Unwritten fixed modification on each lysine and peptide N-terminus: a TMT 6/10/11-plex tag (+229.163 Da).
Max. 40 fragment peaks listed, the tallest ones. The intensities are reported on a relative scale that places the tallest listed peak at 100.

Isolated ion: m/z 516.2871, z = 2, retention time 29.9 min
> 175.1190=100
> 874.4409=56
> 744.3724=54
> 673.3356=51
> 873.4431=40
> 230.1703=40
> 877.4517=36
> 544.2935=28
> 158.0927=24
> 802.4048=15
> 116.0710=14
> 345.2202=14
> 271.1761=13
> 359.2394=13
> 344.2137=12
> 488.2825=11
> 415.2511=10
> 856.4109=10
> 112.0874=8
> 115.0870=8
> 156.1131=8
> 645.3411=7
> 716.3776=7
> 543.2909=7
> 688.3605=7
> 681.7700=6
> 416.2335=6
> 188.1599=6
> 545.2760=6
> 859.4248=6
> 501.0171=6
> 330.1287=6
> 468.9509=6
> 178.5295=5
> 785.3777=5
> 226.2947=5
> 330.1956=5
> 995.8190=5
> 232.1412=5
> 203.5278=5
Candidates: {"NAEEAIR": "very high, 99%"}
Modified residues: only the fixed ones | Formula: C40[13C]4H75N12[15N]O15 | Theoretical neutral mass: 1030.5610 Da | Precursor mass error: -1.3 ppm | Share of listed intensity explained: 58% | Bonds covered: 6 of 6 | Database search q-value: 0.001 | Protein match: Aldehyde dehydrogenase (ALDH3A2, A0A3Q2HBG5) | Residues: 344-350
Ions assigned:
mz,ion
175.1190,y1
744.3724,b5
673.3356,b4
230.1703,cleaved tag
544.2935,b3
158.0927,y1-NH3
271.1761,y2-NH3
359.2394,y3
344.2137,b1
488.2825,y4
415.2511,b2
112.0874,immonium R-NH3
645.3411,a4
716.3776,a5
688.3605,y6
330.1287,internal AEE

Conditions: The sample comes from Equus caballus. Conditions of this sample: strain: Warmblood; material: gluteus medius muscle; mixed groups: myofibrillar myopathy and control horses in one TMT10 set; extract: RIPA buffer protein extract, tryptic peptides. Protease for the digest: trypsin. MS used: Q Exactive HF.